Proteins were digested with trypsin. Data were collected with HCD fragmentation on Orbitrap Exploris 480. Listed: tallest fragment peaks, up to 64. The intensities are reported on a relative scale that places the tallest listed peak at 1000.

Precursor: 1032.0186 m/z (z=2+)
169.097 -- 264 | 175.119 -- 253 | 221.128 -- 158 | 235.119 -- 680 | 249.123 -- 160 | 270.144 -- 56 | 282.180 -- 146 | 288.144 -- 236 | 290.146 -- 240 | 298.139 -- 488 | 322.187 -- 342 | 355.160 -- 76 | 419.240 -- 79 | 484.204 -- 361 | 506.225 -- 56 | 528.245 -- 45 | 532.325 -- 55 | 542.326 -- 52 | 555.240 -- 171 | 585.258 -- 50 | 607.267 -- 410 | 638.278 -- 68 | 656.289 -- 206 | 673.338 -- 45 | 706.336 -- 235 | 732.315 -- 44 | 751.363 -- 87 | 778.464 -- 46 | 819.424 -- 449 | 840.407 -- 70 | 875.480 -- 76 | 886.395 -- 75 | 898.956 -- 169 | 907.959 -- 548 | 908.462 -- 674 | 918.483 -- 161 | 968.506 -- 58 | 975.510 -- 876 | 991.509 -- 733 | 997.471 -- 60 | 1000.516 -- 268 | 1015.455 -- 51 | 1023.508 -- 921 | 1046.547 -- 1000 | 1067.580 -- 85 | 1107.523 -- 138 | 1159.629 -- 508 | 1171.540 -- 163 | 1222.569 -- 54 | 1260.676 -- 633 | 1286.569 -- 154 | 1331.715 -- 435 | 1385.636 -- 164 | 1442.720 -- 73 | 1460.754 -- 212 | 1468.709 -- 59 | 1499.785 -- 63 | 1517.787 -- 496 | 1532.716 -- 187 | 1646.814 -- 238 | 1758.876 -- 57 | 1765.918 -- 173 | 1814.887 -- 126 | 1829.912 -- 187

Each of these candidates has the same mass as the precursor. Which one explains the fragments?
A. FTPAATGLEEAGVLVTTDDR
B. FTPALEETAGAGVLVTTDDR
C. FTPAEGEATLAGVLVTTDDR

Answer: C

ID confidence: confident
Peak assignments:
169.097 → internal-PA
175.119 → y(1)
221.128 → a(2)
249.123 → b(2)
270.144 → internal-TPA
290.146 → y(2)
298.139 → internal-PAE
355.160 → internal-PAEG
484.204 → internal-PAEGE
506.225 → y(4)
528.245 → b(5)-H2O
555.240 → internal-PAEGEA
607.267 → y(5)
706.336 → y(6)
732.315 → b(7)
819.424 → y(7)
886.395 → b(9)-H2O
898.956 → y(18)-H2O++
907.959 → y(18)++
908.462 → y(18)++ isotope
918.483 → y(8)
975.510 → y(9)
1023.508 → precursor-NH3++
1046.547 → y(10)
1159.629 → y(11)
1260.676 → y(12)
1331.715 → y(13)
1460.754 → y(14)
1517.787 → y(15)
1646.814 → y(16)
Another precursor seems to contribute: HPALLFVDGVSSIGSM(+15.99)DFR (2+), giving b(2) 235.119, y(2) 322.187, b(4) 419.240, b(5) 532.325, b(7) 778.464, y(9) 1015.455, y(11) 1171.540, y(12) 1286.569, y(13) 1385.636, y(16) 1758.876, y(17) 1829.912